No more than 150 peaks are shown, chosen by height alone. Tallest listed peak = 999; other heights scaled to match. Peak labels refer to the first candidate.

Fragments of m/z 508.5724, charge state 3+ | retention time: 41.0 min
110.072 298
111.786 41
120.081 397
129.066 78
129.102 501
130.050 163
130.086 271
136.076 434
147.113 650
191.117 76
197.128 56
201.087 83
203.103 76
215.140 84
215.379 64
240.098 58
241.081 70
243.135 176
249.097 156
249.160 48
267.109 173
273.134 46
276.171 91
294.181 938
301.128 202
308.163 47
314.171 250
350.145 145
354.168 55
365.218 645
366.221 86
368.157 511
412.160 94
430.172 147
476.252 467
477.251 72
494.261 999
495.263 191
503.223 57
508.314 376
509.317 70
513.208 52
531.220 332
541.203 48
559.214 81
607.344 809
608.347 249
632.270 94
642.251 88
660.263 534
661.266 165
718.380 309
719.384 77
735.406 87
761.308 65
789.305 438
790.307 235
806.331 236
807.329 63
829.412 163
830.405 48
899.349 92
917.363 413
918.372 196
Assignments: 110.07 -> imm(H) | 120.08 -> imm(F) | 129.10 -> y1-H2O+ | 130.09 -> y1-NH3+ | 136.08 -> imm(Y) | 147.11 -> y1+ | 201.09 -> internal-EA | 203.10 -> a2+ | 215.14 -> internal-IE-CO | 243.14 -> internal-IE | 249.10 -> internal-EH-H2O | 267.11 -> internal-EH | 273.13 -> internal-HY-CO | 276.17 -> y2-H2O+ | 294.18 -> y2+ | 301.13 -> internal-HY | 314.17 -> internal-IEA | 350.15 -> b3-H2O+ | 365.22 -> y3+ | 366.22 -> y3+ 13C | 368.16 -> b3+ | 412.16 -> internal-EHY-H2O | 430.17 -> internal-EHY | 476.25 -> y4-H2O+ | 477.25 -> y4-H2O+ 13C | 494.26 -> y4+ | 495.26 -> y4+ 13C | 503.22 -> a4+ | 513.21 -> b4-H2O+ | 531.22 -> b4+ | 559.21 -> internal-EHYE | 607.34 -> y5+ | 608.35 -> y5+ 13C | 632.27 -> a5+ | 642.25 -> b5-H2O+ | 660.26 -> b5+ | 661.27 -> b5+ 13C | 718.38 -> y6-NH3+ | 719.38 -> y6-NH3+ 13C | 735.41 -> y6+ | 761.31 -> a6+ | 789.31 -> b6+ | 790.31 -> b6+ 13C | 899.35 -> b7-H2O+ | 917.36 -> b7+ | 918.37 -> b7+ 13C
Best candidate: TEHYEEQIEAFK (secure)
Modifications: none | Precursor error: +0.9 ppm | Bonds covered: 9 of 11 | Measured neutral mass: 1522.695 Da | Residues whose order the peaks leave open: T1-H3

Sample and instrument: Taxon: Homo sapiens. Sample details: material: depleted plasma; treatment: adalimumab; clinical group: axial spondyloarthritis, non-responder. enzyme=trypsin. The instrument was Q Exactive HF.